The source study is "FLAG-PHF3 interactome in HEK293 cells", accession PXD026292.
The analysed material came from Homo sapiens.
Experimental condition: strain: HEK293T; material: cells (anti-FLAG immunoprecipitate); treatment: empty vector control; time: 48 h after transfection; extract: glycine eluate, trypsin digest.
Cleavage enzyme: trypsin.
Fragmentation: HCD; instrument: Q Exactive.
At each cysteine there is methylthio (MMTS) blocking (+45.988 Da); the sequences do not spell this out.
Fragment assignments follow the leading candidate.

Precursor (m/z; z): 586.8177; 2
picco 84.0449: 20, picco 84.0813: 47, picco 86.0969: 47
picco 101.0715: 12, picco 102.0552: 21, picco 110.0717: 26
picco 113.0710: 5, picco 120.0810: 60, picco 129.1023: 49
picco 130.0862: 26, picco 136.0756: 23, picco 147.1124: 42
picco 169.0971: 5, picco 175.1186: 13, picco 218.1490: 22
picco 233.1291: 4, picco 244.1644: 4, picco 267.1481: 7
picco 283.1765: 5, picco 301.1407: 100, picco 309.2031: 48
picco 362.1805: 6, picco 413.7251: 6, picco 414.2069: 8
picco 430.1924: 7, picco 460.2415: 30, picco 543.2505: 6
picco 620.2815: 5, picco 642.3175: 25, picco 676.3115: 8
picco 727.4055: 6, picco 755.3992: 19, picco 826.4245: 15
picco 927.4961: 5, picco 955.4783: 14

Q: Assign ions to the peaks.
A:
147.1124 y1+ +K
218.1490 y2+ +A
414.2069 b4+
543.2505 b5+ +E
642.3175 b6+ +V
755.3992 b7+ +L
413.7251 b8++ +A
955.4783 b9+ +E
129.1023 y1-H2O+
130.0862 y1-NH3+
727.4055 a7+
84.0449 imm E-H2O
84.0813 imm K-NH3
86.0969 imm L/I
102.0552 imm E

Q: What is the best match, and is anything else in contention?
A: RAADEVLAEAK
Estimated confidence: 99%